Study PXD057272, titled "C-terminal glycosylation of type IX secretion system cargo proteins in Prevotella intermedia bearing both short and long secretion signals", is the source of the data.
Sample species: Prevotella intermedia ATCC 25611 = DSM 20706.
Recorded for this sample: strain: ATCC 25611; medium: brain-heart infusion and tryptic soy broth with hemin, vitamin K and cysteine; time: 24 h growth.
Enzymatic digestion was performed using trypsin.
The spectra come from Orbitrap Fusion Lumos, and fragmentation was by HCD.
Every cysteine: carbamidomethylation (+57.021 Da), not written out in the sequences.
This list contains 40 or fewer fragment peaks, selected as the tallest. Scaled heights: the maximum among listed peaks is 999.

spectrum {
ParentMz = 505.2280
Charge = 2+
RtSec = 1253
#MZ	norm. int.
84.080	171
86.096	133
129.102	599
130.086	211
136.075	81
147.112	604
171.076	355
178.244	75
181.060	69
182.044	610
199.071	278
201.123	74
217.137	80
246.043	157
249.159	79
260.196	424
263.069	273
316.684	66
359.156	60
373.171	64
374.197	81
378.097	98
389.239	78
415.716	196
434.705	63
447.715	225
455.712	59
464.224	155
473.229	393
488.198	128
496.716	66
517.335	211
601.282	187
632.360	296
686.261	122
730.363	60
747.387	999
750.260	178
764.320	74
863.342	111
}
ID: DM[+15.9949]N[+0.9840]DKEIK - 0.99
Elemental formula: C40H68N10O18S | Explained intensity: 74% | Neutral mass: 1008.441 Da | Stretches of unproven order: none
Peak annotations:
147.112,y1
260.196,y2
389.239,y3
517.335,y4
632.360,y5
316.684,y5++
747.387,y6
374.197,y6++
447.715,y7++
263.069,b2
378.097,b3
750.260,b6
863.342,b7
129.102,y1-H2O
130.086,y1-NH3
730.363,y6-NH3
415.716,y7-CH4SO++
199.071,b2-CH4SO
686.261,b6-CH4SO
473.229,precursor-CH4SO++
496.716,precursor-NH3++
359.156,internal N[+0.9840]DK
373.171,internal DKE
488.198,internal N[+0.9840]DKE
84.080,immonium K-NH3
86.096,immonium L/I